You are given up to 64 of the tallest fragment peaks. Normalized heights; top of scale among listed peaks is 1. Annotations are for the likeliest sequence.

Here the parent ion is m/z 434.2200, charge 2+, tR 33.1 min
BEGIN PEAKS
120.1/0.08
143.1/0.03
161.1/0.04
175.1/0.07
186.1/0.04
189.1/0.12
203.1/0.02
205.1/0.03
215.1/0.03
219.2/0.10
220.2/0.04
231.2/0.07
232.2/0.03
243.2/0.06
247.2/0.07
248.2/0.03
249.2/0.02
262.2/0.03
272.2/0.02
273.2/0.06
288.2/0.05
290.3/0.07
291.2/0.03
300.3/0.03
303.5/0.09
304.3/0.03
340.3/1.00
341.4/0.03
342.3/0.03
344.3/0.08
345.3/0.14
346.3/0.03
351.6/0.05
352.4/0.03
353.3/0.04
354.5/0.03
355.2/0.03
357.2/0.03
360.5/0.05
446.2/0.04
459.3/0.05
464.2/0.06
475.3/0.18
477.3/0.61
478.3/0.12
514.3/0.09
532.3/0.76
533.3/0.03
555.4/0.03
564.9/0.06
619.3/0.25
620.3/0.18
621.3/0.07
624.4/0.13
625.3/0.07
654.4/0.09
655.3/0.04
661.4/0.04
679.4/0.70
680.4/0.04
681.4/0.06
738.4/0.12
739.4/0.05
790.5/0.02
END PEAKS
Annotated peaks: 175.1 -> y1 +R | 475.3 -> y4 +ATQ | 532.3 -> y5 +G | 679.4 -> y6 +F | 340.3 -> y6²⁺ | 189.1 -> b2 +ST | 464.2 -> b5 +FGA | 514.3 -> y5-H2O | 661.4 -> y6-H2O | 446.2 -> b5-H2O | 161.1 -> a2 | 120.1 -> imm F | 533.3 -> y5 iso1 | 680.4 -> y6 iso1
Putative IDs:
#1 STFGATQR [99%]
Mods: none | Chemical formula: C36H58N12O13 | Monoisotopic mass: 866.4246 Da | Bonds covered: 5 of 7 | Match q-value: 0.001 | Species: Bdellovibrio bacteriovorus | Neutral mass: 866.425 Da | Residues the ladder does not order: S1-T2, T6-Q7

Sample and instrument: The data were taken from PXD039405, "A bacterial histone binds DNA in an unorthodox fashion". Sample details: organism: Bdellovibrio bacteriovorus; material: cells; extract: sucrose gradient top fraction (soluble cytosolic proteins); method: LTQ Orbitrap Velos, CID, 120 min stepped gradient. Cleaved with trypsin. Fragmentation by CID. The fragment scans are low resolution (about ±0.5 m/z).